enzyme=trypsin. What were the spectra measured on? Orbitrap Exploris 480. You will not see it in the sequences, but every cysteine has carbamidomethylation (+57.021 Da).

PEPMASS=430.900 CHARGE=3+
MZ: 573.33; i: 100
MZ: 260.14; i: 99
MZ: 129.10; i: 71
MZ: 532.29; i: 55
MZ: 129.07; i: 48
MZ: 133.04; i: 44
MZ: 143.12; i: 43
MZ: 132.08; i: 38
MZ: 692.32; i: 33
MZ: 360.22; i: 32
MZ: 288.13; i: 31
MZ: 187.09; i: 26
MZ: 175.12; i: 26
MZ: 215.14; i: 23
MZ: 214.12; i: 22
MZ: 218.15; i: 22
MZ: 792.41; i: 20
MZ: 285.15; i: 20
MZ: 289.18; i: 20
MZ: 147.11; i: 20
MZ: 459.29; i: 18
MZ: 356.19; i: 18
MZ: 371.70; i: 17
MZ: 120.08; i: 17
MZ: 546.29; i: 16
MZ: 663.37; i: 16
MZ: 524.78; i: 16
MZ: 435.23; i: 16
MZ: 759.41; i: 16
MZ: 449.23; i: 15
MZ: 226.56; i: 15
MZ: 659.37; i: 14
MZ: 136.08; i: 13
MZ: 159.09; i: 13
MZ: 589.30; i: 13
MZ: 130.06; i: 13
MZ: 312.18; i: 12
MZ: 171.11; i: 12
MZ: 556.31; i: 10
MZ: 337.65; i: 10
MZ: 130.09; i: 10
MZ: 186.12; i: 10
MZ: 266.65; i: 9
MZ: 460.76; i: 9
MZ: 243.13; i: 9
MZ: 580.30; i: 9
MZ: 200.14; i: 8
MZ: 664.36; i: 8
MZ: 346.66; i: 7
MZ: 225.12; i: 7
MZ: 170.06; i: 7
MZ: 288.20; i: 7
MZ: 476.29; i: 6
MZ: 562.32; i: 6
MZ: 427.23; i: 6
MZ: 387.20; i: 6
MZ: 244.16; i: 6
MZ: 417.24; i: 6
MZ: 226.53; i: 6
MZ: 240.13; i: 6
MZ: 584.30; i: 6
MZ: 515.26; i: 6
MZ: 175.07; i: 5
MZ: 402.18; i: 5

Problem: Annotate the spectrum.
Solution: 175.12 [y1], 215.14 [a2], 225.12 [y3++], 243.13 [b2], 312.18 [y2], 449.23 [y3], 460.76 [y7++], 524.78 [y9++], 562.32 [y4], 580.30 [y10-H2O++], 589.30 [y10++], 663.37 [y5], 792.41 [y6]

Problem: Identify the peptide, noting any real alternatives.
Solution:
1. LEGAKETIHHR | 0.99